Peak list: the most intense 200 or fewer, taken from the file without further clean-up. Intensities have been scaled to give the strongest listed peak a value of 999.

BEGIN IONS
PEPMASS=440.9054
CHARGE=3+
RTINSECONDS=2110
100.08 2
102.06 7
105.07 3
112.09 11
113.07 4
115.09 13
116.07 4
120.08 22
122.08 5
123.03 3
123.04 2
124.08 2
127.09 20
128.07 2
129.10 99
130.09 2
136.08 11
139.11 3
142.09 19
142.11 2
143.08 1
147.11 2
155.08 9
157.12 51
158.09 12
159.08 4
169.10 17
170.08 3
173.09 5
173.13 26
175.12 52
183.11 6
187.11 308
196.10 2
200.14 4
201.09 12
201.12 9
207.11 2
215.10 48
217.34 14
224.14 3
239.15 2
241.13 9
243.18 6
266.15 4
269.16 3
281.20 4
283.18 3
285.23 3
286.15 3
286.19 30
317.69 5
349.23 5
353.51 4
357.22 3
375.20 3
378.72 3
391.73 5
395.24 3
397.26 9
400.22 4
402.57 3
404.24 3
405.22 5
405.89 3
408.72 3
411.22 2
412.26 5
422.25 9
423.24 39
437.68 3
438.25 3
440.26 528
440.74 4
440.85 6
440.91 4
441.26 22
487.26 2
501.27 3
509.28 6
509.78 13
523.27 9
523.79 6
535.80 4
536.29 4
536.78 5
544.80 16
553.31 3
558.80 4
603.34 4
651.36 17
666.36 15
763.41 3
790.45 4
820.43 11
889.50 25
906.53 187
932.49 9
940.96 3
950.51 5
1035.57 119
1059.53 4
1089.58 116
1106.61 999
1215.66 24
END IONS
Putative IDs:
#1 DVAEVRKSFNR 99%
Mods: none
Chemical formula: C56H93N19O18
Theoretical neutral mass: 1319.6946 Da
Precursor error: -0.2 ppm
Backbone bonds with an ion: 7 of 10
Protein's organism: Homo sapiens
Observed mass: 1319.694 Da
Stretches of unproven order: D1-V2, S8-N10
Ions assigned:
- 102.06: imm. E
- 112.09: imm. R-NH3
- 120.08: imm. F
- 158.09: y1-NH3
- 173.09: int(AE-CO)
- 175.12: y1
- 187.11: a2
- 201.09: int(AE)
- 215.10: b2
- 404.24: y6(2+)
- 440.91: precursor(3+)
- 509.28: y8-H2O(2+)
- 509.78: y8-NH3(2+)
- 523.27: y4
- 544.80: y9-H2O(2+)
- 651.36: y5
- 889.50: y7-NH3
- 906.53: y7
- 1035.57: y8
- 1089.58: y9-NH3
- 1106.61: y9

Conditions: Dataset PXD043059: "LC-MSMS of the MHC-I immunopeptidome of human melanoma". In terms of species, the sample is from Homo sapiens. Sample conditions: extract: MHC class I immunoprecipitated peptides. There was no protease digestion in this experiment. Mass spectrometer used: orbitrap.